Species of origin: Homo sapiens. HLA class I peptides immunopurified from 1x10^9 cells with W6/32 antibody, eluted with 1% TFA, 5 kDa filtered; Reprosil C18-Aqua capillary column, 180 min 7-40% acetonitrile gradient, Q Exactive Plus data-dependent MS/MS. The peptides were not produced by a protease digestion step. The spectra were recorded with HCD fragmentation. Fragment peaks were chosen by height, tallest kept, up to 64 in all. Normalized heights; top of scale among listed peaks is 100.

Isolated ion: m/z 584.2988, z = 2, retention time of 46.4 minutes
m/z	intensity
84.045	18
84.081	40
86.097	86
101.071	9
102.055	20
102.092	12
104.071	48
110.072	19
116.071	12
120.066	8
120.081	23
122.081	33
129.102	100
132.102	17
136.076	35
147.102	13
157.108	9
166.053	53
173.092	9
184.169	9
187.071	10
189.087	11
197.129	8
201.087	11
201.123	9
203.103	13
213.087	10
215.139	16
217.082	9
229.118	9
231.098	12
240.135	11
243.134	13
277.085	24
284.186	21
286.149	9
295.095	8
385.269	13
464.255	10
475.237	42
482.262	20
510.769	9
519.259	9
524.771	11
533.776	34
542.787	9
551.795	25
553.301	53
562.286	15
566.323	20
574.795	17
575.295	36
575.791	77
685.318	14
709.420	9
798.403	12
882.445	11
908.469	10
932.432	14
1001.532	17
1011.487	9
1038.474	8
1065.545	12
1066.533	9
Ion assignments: {"84.045": "immonium E-H2O", "102.055": "y1-H2O", "120.066": "y1", "136.076": "immonium Y", "201.123": "y2-H2O", "286.149": "b2", "475.237": "b7^2+", "524.771": "b8^2+", "575.295": "precursor-H2O^2+", "575.791": "precursor-NH3^2+", "882.445": "y7", "932.432": "b7-NH3", "1011.487": "y8"}
Best hit: REWYTGRVT
Confidence in the match: 99%
Also possible: none in contention
Theoretical neutral mass: 1166.5833 Da
Intensity explained: 23%
Bonds covered: 4 of 8
Protein match: ATPase MORC2 (MORC2, Q9Y6X9)
Residues: 805-813
Protein's organism: Homo sapiens